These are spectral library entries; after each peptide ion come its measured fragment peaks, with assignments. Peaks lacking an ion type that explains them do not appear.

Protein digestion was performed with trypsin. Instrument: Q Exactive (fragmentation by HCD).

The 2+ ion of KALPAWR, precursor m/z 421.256
112.087	25	immonium R-17
158.092	23	y1-17
175.119	87	y1
183.113	18	b2-17
321.693	19	y5(2+)
512.261	17	y4-17
529.287	100	y4
642.373	55	y5
713.406	62	y6
Estimated confidence: almost certain

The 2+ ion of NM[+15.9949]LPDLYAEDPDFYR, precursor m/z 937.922
120.081	4	immonium F
175.119	6	y1
198.087	6	b2-64
213.086	8	int. PD
245.060	10	b2-17
262.085	100	b2
311.172	11	b3-64
326.171	9	int. LPD
375.169	15	b3
485.250	19	y3
697.329	71	y5
812.357	5	y6
1012.433	14	y8
1175.491	12	y9
1288.582	8	y10
1500.663	32	y12
Estimated confidence: almost certain

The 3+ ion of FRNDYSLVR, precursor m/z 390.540
120.081	100	immonium F
136.076	49	immonium Y
158.092	6	y1-17
175.119	41	y1
257.162	8	y2-17
267.126	6	b4(2+)
274.186	19	y2
387.271	17	y3
474.308	26	y4
533.245	34	b4
Estimated confidence: almost certain

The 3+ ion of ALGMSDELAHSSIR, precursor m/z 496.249
110.072	26	immonium H
157.133	100	a2
161.074	15	int. GM-28
175.119	27	y1
185.128	22	b2
189.068	17	int. GM
203.065	11	int. SD
242.148	13	b3
332.107	12	int. SDE
462.265	25	y4
557.778	21	y10(2+)
599.325	33	y5
651.805	14	y12(2+)
670.362	46	y6
783.450	19	y7
912.480	10	y8
1114.549	16	y10
Estimated confidence: almost certain